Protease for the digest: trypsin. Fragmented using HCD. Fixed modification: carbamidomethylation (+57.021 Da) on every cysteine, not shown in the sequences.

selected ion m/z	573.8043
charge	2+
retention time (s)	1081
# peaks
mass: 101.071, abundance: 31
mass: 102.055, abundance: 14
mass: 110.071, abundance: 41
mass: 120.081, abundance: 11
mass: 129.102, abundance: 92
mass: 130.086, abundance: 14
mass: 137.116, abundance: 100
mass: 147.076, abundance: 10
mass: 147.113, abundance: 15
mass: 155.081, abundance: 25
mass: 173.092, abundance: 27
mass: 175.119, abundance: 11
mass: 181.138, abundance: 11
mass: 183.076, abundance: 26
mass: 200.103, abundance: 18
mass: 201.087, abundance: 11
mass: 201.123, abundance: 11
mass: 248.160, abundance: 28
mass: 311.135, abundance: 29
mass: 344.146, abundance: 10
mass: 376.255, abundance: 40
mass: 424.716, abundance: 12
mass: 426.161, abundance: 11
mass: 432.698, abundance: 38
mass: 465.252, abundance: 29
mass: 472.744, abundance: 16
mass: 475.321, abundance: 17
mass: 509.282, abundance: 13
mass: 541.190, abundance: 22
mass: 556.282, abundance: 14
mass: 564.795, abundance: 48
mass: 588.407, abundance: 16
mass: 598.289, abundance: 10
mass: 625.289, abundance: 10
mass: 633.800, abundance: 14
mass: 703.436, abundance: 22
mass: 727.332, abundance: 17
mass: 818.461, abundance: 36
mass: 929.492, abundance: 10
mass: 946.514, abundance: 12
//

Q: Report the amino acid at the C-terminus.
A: Lysine [K].

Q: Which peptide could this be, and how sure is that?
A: EAQDDLVKTK (prob. 99%)

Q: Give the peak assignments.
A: 129.102: y1-H2O, 564.795: precursor-H2O²⁺, 376.255: y3, 818.461: y7, 101.071: immonium Q, 311.135: b3-H2O, 465.252: y8-NH3²⁺, 248.160: y2, 173.092: a2, 183.076: b2-H2O, 703.436: y6, 541.190: b5-H2O, 200.103: int AQ, 475.321: y4, 588.407: y5, 147.113: y1, 102.055: a1, 130.086: y1-NH3, 509.282: y9²⁺, 946.514: y8, 426.161: b4-H2O, 201.087: b2, 929.492: y8-NH3, 344.146: int DDL

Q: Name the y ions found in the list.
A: y1, y2, y3, y4, y5, y6, y7, y8 and y9.

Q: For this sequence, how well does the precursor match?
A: Calc. m/z 573.8037, error +1.1 ppm.

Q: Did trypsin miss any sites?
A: 1, on the C-terminal side of K8.